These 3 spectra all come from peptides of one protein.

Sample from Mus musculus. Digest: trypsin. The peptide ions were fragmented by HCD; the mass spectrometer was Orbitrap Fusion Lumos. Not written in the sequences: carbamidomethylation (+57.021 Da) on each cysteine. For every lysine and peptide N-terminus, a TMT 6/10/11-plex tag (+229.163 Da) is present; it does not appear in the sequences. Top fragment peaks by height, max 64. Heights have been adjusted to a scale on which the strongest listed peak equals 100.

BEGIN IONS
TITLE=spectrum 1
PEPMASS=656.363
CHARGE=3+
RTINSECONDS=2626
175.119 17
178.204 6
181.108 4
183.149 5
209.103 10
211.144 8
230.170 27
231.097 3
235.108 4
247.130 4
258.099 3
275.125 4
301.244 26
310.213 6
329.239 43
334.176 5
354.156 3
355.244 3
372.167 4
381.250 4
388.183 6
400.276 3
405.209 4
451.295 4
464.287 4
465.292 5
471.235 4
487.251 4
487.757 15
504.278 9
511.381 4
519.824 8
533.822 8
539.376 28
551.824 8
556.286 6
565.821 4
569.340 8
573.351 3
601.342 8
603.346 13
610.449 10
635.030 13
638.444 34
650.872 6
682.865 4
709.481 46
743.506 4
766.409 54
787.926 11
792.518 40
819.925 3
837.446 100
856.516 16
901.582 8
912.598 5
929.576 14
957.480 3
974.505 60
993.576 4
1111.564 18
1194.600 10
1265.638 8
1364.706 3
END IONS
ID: VPLVAM[Oxidation]HHAYVVTER
Reliability: 99%
Interpreted peaks: 175.119 -> y1, 181.108 -> internal HA-CO, 183.149 -> internal PL-CO, 209.103 -> internal HA, 211.144 -> internal PL, 230.170 -> intact tag, 231.097 -> internal TE, 235.108 -> internal AY, 247.130 -> internal HH-CO, 275.125 -> internal HH, 301.244 -> a1, 310.213 -> internal PLV, 329.239 -> b1, 334.176 -> internal AYV, 372.167 -> internal HAY, 381.250 -> internal PLVA, 388.183 -> y3-NH3, 405.209 -> y3, 471.235 -> internal HAYV, 487.251 -> y4-NH3, 487.757 -> y8^2, 504.278 -> y4, 511.381 -> a3, 539.376 -> b3, 556.286 -> y9^2, 565.821 -> b8^2, 601.342 -> b9^2, 603.346 -> y5, 610.449 -> a4, 635.030 -> parent-CH4SO^3, 638.444 -> b4, 682.865 -> b10^2, 709.481 -> b5, 766.409 -> y6, 787.926 -> y14-CH4SO^2, 792.518 -> b6-CH4SO, 819.925 -> y14^2, 837.446 -> y7, 856.516 -> b6, 929.576 -> b7-CH4SO, 957.480 -> y8-NH3, 974.505 -> y8, 993.576 -> b7, 1111.564 -> y9, 1194.600 -> y10-CH4SO, 1265.638 -> y11-CH4SO, 1364.706 -> y12-CH4SO

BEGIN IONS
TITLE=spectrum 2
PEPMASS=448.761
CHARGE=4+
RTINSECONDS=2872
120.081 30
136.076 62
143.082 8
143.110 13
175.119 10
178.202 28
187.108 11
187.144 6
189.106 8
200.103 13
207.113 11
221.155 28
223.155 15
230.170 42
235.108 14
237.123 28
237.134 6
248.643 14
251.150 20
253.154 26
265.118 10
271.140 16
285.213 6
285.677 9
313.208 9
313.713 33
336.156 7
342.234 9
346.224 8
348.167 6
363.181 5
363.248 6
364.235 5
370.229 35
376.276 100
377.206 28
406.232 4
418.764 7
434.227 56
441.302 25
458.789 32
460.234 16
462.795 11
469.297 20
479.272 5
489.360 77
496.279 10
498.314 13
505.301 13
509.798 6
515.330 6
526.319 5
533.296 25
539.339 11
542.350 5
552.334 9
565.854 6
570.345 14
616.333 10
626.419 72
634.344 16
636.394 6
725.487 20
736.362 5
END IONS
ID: M[Oxidation]GVTYAAQVHLK
Reliability: 99%
Interpreted peaks: 136.076 -> immonium Y, 143.082 -> internal AA, 200.103 -> internal AQ, 207.113 -> internal YA-CO, 223.155 -> internal HL-CO, 230.170 -> intact tag, 235.108 -> internal YA, 237.123 -> internal TY-CO, 237.134 -> internal VH, 251.150 -> internal HL, 265.118 -> internal TY, 271.140 -> internal AAQ, 313.713 -> y3^2, 336.156 -> internal TYA, 363.248 -> y4^2, 370.229 -> b2-CH4SO, 376.276 -> y1, 377.206 -> b1, 406.232 -> a2, 418.764 -> y5-NH3^2, 434.227 -> b2, 462.795 -> y6^2, 469.297 -> b3-CH4SO, 489.360 -> y2, 498.314 -> y7^2, 505.301 -> a3, 533.296 -> b3, 570.345 -> b4-CH4SO, 616.333 -> b4-H2O, 626.419 -> y3, 634.344 -> b4, 725.487 -> y4

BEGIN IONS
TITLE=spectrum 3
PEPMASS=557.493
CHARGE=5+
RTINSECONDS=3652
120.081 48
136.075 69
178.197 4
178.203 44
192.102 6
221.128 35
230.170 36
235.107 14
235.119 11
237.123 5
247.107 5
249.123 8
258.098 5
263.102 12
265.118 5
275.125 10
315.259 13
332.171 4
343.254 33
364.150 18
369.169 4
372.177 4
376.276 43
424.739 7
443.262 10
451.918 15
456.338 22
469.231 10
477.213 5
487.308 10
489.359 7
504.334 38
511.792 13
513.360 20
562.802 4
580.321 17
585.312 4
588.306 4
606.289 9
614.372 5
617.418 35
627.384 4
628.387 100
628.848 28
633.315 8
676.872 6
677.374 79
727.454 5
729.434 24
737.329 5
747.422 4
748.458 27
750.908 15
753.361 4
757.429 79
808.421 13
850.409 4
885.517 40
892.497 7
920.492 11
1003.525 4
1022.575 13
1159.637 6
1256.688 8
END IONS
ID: LLGDEYTFDFPPHHHMIQK
Reliability: 99%
Interpreted peaks: 120.081 -> immonium F, 136.075 -> immonium Y, 221.128 -> internal TF-CO, 230.170 -> intact tag, 235.107 -> internal FD-CO, 235.119 -> internal PH, 237.123 -> internal YT-CO, 247.107 -> internal YT-H2O, 249.123 -> internal TF, 263.102 -> internal FD, 265.118 -> internal YT, 275.125 -> internal HH, 315.259 -> a1, 332.171 -> internal PPH, 343.254 -> b1, 364.150 -> internal TFD, 372.177 -> internal PHH, 376.276 -> y1, 443.262 -> y5^2, 451.918 -> y9^3, 456.338 -> b2, 469.231 -> internal PPHH, 487.308 -> y2-NH3, 504.334 -> y2, 511.792 -> y6^2, 513.360 -> b3, 580.321 -> y7^2, 588.306 -> y12^3, 606.289 -> internal PPHHH, 617.418 -> y3, 628.387 -> b4, 628.848 -> y8^2, 677.374 -> y9^2, 729.434 -> a5, 737.329 -> internal PPHHHM, 748.458 -> y4, 750.908 -> y10^2, 753.361 -> internal PHHHMI, 757.429 -> b5, 808.421 -> y11^2, 885.517 -> y5, 892.497 -> a6, 920.492 -> b6, 1003.525 -> b7-H2O, 1022.575 -> y6, 1159.637 -> y7, 1256.688 -> y8

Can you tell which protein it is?
Sarcosine dehydrogenase, mitochondrial (Sardh, Q99LB7).

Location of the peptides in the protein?
VPLVAMHHAYVVTER (287-301), LLGDEYTFDFPPHHHMIQK (542-560), MGVTYAAQVHLK (894-905).

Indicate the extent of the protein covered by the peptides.
They account for 46 of the protein's 919 residues (5%).